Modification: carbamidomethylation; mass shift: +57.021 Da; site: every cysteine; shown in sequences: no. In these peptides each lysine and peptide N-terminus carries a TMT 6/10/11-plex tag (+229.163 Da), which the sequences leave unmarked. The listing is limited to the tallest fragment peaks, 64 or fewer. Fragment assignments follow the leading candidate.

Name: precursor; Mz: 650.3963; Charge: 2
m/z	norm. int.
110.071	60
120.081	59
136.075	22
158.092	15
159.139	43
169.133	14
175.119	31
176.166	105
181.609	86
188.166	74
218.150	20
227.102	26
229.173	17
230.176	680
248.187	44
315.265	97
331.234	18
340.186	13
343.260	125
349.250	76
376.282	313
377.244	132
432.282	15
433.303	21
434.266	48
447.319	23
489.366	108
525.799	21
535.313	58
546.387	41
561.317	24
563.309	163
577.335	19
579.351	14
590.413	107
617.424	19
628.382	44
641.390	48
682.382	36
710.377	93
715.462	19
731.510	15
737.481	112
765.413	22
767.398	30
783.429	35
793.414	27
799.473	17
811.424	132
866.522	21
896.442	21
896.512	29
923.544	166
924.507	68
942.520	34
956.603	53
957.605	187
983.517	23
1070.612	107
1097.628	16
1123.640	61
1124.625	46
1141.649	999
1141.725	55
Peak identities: y1 +K = 376.282; y2 +L = 489.366; y3 +T = 590.413; y4 +F = 737.481; y5 +E = 866.522; y6 +G = 923.544; b1 +F = 377.244; b2 +G = 434.266; b3 +E = 563.309; b4 +F = 710.377; b5 +T = 811.424; b6 +L = 924.507; b5-H2O = 793.414; a1 = 349.250; a3 = 535.313; a4 = 682.382; a5 = 783.429; a6 = 896.512; parent-H2O^2+ = 641.390; imm. F = 120.081
Proposed peptide: FGEFTLK
Estimated confidence: 99%
Lower-ranked matches: none close
Molecular formula: C57[13C]8H100N10[15N]2O15 | Calculated mass: 1298.7640 Da | Precursor mass error: +10.8 ppm | Intensity explained: 35% | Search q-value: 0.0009 | Species: Escherichia coli | Observed mass: 1298.778 Da

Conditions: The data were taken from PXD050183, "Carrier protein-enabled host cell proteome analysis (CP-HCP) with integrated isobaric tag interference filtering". Sample organism: Escherichia coli. Sample details: strain: DH5-alpha; material: cell lysate digest; medium: LB broth. Protein cleavage by trypsin. Mass spectrometer Orbitrap Fusion, fragmentation HCD.